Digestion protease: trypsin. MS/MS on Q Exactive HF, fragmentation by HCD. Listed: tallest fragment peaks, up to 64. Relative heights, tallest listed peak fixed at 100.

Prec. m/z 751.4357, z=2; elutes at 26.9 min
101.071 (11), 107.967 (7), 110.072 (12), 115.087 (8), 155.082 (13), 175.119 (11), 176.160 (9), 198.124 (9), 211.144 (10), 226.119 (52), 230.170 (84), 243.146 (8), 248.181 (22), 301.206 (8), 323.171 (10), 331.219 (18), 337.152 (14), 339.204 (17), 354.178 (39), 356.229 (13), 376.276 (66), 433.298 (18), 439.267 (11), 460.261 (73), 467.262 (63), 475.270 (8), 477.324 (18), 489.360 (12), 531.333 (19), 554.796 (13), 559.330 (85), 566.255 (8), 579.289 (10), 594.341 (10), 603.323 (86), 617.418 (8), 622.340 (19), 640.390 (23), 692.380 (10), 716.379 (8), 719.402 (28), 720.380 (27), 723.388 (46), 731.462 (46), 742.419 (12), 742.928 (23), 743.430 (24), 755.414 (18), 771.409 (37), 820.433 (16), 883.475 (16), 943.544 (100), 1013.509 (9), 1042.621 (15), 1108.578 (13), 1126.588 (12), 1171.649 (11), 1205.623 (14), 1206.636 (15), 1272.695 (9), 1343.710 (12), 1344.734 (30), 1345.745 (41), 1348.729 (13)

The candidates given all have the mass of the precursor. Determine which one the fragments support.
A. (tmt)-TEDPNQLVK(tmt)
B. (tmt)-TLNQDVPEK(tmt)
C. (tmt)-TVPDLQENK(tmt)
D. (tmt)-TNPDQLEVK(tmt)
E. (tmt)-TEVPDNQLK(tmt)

E fits best. Matched b and y ions stand at 6 for A, 4 for B, 4 for C, 4 for D and 12 for E.

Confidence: almost certain, 99%
Peak labels: y6 943.544; b3 559.330; cleaved tag 230.170; b2 460.261; y1 376.276; y4 731.462; b5 771.409; precursor-NH3++ 13C 743.430; precursor-NH3++ 742.928; a3 531.333; b1 331.219; b8-H2O 1108.578; y2 489.360; b8 1126.588; Q immonium 101.071; y8 1171.649; b7 1013.509; y3 617.418